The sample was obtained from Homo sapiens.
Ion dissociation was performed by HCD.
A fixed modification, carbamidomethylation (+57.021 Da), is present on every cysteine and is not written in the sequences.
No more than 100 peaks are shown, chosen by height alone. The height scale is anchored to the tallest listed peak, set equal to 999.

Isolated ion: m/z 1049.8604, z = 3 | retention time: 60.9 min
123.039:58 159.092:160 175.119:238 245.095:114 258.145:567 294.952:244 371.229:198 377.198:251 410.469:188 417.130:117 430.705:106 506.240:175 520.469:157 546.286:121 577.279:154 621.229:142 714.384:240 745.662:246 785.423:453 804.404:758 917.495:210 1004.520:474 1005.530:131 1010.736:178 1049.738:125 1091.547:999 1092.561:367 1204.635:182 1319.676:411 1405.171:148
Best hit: SAVLPM(ox)VAPNDLVFDGWDISSLNLAEAMR (0.99)
Monoisotopic mass: 3146.5417 Da; Precursor mass error: +5.6 ppm; Intensity explained: 74%; Cleavages seen: 14 of 28; From protein: Inositol-3-phosphate synthase 1 (ISYNA1, Q9NPH2); Location: 124-152; Observed mass: 3146.559 Da
Matched peaks: 175.119 -> y1, 377.198 -> y3, 506.240 -> y4, 577.279 -> y5, 804.404 -> y7, 917.495 -> y8, 1004.520 -> y9, 1091.547 -> y10, 546.286 -> y10^2, 1204.635 -> y11, 1319.676 -> y12, 258.145 -> b3, 371.229 -> b4, 714.384 -> b7, 785.423 -> b8, 245.095 -> internal-PM(ox), 159.092 -> immonium W, 1005.530 -> y9 13C